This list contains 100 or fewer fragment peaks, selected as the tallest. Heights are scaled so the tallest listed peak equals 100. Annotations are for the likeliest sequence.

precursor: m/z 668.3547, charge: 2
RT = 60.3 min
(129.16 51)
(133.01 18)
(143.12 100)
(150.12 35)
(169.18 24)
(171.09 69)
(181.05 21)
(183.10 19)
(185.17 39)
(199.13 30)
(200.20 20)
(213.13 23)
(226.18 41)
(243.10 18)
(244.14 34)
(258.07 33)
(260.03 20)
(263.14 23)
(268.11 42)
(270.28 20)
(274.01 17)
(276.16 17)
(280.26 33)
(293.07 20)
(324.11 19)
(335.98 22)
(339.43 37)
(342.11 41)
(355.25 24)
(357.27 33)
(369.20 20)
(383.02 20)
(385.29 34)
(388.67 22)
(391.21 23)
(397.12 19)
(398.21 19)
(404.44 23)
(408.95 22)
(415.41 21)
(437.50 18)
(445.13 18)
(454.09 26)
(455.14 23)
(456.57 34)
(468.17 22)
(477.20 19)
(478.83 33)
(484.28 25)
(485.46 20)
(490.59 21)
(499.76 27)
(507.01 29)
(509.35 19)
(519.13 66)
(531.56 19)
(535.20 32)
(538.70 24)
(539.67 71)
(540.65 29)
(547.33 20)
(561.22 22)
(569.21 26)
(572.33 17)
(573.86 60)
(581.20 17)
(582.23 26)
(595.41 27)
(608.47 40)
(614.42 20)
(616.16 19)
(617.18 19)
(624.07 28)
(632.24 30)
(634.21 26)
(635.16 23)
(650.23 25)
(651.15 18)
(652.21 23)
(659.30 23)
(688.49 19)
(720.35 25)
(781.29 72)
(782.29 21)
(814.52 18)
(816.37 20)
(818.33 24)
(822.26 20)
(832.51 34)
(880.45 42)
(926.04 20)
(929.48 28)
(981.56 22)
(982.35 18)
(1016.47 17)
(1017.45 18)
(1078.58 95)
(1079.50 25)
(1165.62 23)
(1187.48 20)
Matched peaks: 150.12 -> y1 | 263.14 -> y2 | 391.21 -> y3 | 634.21 -> y5 | 781.29 -> y6 | 880.45 -> y7 | 981.56 -> y8 | 1078.58 -> y9 | 539.67 -> y9++ | 1165.62 -> y10 | 171.09 -> b2 | 258.07 -> b3 | 355.25 -> b4 | 143.12 -> a2 | 659.30 -> prec-H2O++ | 782.29 -> y6 iso1 | 1079.50 -> y9 iso1
Peptide matches:
1. GLSPTVFQDKLM (almost certain, 99%)
Modified residues: none
Explained intensity: 26%
Backbone bonds with an ion: 9 of 11
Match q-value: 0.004
Cleavage: one end was not made by the enzyme
Order taken from the database: G1-L2, Q8-D9

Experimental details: The sample was obtained from Sus scrofa domesticus. The sample: strain: Duroc; material: seminal plasma extracellular vesicles; method: nano-LC C18, Orbitrap Fusion Lumos, positive mode, data-dependent acquisition. The peptides result from digestion with trypsin. These are HCD spectra. MS2 resolution: low (0.5 m/z tolerance).